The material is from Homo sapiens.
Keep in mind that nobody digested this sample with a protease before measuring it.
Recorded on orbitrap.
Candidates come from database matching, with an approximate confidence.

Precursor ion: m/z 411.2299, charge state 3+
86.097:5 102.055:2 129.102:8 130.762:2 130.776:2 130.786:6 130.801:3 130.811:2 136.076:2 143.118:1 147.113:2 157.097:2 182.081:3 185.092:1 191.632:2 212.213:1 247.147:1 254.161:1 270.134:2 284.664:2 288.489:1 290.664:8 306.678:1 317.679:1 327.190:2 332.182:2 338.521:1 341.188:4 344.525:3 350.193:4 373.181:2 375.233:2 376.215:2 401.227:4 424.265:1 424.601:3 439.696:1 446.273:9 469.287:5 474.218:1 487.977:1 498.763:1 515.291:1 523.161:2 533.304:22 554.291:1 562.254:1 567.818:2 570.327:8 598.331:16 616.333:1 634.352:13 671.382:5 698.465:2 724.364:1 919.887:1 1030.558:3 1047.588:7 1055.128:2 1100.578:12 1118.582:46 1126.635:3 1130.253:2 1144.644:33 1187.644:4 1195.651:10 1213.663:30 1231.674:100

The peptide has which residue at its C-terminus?
Leucine or isoleucine, written L/I.

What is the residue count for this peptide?
Peptide length = 11 residues.

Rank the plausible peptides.
SPRKETSARSL (confidence 0.99)

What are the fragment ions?
- 86.097: immonium L/I
- 102.055: immonium E
- 157.097: a(2)
- 185.092: b(2)
- 290.664: b(5)-H2O 2+
- 317.679: y(6) 2+
- 350.193: b(6) 2+
- 375.233: y(3)
- 446.273: y(4)
- 469.287: b(4)
- 498.763: b(9)-NH3 2+
- 515.291: y(5)-H2O
- 533.304: y(5)
- 598.331: b(5)
- 634.352: y(6)
- 1030.558: y(9)-NH3
- 1047.588: y(9)
- 1100.578: b(10)
- 1126.635: y(10)-H2O
- 1144.644: y(10)
- 1231.674: p

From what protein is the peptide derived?
TRAF family member-associated NF-kappa-B activator (TANK, Q92844), residues 117 to 127.